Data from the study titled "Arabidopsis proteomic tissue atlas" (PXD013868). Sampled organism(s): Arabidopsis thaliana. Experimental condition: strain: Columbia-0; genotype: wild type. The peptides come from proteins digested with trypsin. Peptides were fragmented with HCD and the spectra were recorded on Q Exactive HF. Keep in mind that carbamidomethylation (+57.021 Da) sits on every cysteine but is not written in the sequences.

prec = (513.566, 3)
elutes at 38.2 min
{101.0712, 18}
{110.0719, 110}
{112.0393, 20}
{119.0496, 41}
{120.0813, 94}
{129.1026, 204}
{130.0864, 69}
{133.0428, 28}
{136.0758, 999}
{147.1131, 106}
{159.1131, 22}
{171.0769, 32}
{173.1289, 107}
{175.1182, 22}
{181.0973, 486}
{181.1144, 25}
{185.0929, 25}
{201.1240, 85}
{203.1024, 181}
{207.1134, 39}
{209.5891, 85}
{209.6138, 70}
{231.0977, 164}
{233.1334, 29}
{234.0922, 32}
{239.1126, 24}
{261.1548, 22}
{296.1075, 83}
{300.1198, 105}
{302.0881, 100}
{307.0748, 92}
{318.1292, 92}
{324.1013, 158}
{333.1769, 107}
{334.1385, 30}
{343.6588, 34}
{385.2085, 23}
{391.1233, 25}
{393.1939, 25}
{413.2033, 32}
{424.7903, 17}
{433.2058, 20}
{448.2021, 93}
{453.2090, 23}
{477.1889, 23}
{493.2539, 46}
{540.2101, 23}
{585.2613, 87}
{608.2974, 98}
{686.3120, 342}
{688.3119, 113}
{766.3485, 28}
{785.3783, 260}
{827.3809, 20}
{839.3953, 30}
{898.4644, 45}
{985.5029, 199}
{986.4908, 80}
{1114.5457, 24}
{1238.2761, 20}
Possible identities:
1. YCTESIVTHDGEK (prob. 99%)
Modifications: only the fixed ones
Molecular formula: C64H99N17O25S
Backbone bonds with an ion: 11 of 12
Peak identities:
136.0758,imm Y
686.3120,y6+
785.3783,y7+
129.1026,y1-H2O+
985.5029,y9+
203.1024,internal TE-CO
231.0977,internal TE
324.1013,b2+
688.3119,y12++
110.0719,imm H
173.1289,internal SI-CO
333.1769,y3+
147.1131,y1+
300.1198,internal TES-H2O
608.2974,y11++
448.2021,y4+
318.1292,internal TES
585.2613,y5+
201.1240,internal SI
296.1075,a2+
130.0864,y1-NH3+
493.2539,y9++
898.4644,y8+
343.6588,y6++
133.0428,imm C(cam)
393.1939,y7++
239.1126,internal TH
1114.5457,y10+
453.2090,internal VTHD